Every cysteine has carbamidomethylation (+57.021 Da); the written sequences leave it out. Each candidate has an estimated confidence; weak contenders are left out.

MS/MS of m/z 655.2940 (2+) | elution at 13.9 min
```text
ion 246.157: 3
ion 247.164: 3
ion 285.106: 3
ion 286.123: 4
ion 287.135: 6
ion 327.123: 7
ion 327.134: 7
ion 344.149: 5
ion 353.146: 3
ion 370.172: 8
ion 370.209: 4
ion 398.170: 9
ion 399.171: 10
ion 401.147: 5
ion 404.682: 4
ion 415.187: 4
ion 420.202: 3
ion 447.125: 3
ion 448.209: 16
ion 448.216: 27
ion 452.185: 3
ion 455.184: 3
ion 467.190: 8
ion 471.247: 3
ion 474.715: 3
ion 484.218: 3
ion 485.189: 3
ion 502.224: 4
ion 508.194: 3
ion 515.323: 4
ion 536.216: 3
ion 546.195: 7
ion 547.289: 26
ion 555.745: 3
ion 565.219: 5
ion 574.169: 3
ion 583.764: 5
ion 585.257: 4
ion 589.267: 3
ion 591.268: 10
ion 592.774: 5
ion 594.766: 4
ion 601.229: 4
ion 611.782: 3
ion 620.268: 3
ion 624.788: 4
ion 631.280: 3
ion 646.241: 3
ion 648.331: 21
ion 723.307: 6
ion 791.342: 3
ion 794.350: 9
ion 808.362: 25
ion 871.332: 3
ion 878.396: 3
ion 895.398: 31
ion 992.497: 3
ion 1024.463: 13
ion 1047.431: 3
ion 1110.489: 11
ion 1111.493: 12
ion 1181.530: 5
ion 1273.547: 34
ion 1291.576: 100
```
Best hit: QASGASCTVSDAR
Probability: 99%
Alternative assignments: none found
PTMs: only the fixed ones | Molecular formula: C49H84N18O22S | Monoisotopic mass: 1308.5728 Da | Error: +0.5 ppm | Cleavages seen: 9 of 12 | Protein: Uncharacterized protein (CCNA_00398, A0A0H3C6R0) | Position in protein: 55-67 | Cleavage: one end was not made by the enzyme
Fragment annotation: 246.157 y2; 287.135 b3; 327.134 b4-17; 398.170 b5-17; 404.682 y7^2; 415.187 b5; 448.209 y8^2; 448.216 y4; 474.715 y9-18^2; 484.218 b6-18; 502.224 b6; 547.289 y5; 555.745 y11^2; 591.268 y12^2; 648.331 y6; 791.342 y7-17; 808.362 y7; 895.398 y8; 1110.489 y11; 1111.493 y11 iso1; 1181.530 y12

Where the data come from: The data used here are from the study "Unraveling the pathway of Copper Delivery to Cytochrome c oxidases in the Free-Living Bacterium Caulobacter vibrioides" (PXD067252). The analysed material came from Caulobacter vibrioides NA1000. The sample: strain: NA1000; material: whole cells. Digestion protease: trypsin. Tandem mass spectra were obtained on timsTOF Pro.